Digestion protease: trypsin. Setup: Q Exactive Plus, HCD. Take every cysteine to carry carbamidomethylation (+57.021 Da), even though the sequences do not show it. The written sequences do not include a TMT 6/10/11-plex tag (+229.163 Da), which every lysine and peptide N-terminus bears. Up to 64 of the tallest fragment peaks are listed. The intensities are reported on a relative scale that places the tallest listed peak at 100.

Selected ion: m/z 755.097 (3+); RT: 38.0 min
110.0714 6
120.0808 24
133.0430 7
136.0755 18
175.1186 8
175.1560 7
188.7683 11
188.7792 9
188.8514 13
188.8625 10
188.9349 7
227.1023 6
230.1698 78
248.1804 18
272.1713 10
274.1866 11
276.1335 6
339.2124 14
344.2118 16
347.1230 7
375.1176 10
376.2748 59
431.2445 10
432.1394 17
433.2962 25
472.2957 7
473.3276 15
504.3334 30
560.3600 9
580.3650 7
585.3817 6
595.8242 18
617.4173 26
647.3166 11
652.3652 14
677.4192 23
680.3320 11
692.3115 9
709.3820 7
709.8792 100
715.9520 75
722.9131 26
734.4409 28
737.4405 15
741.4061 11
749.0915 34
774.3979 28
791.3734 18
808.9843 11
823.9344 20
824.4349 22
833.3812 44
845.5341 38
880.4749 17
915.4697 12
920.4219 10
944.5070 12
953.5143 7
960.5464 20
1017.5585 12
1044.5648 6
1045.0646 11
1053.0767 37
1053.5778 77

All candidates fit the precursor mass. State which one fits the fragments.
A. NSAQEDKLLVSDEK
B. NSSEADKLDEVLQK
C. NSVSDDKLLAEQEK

B, peptide NSSEADKLDEVLQK. How many b and y ions match? 5 for A, 18 for B and 5 for C.

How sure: very high
Fragment matches: 230.1698 -> tag ion; 344.2118 -> b1; 376.2748 -> y1; 431.2445 -> b2; 504.3334 -> y2; 595.8242 -> b7²⁺; 617.4173 -> y3; 647.3166 -> b4; 652.3652 -> b8²⁺; 709.8792 -> b9²⁺; 715.9520 -> y8²⁺; 749.0915 -> precursor-H2O³⁺; 774.3979 -> b10²⁺; 808.9843 -> y10²⁺; 823.9344 -> b11²⁺; 824.4349 -> b11²⁺+i; 833.3812 -> b6; 845.5341 -> y5; 880.4749 -> b12²⁺; 944.5070 -> b13²⁺; 960.5464 -> y6